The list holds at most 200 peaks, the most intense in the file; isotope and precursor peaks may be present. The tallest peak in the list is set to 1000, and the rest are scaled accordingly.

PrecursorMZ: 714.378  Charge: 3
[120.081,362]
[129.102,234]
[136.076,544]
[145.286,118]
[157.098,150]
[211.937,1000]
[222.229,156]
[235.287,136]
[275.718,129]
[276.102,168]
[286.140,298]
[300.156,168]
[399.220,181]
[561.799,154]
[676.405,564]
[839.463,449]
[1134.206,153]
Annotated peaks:
| m/z | ion |
|---|---|
| 676.405 | y6 |
| 839.463 | y7 +Y |
| 157.098 | b2 +VG |
| 286.140 | b3 +E |
| 399.220 | b4 +L |
| 129.102 | a2 |
| 276.102 | internal M(+15.99)Q |
| 300.156 | internal GEL |
| 120.081 | Imm-F |
| 136.076 | Imm-Y |
Top hit: VGELIDSSIM(+15.99)QLYPLTFAK, probability 90%
PTMs: oxidation on M10 | Monoisotopic mass: 2140.1126 Da | Bond coverage: 5 of 18 | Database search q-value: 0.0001 | Species: Bacillus subtilis | Order not fixed by the main ion series: V1-G2, I5-L12, P14-K19

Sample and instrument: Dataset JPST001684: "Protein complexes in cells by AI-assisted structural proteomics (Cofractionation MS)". Biological source: Bacillus subtilis subsp. subtilis str. 168. Sample conditions: strain: 168. Peptides were produced with trypsin as the protease. MS used: Q Exactive.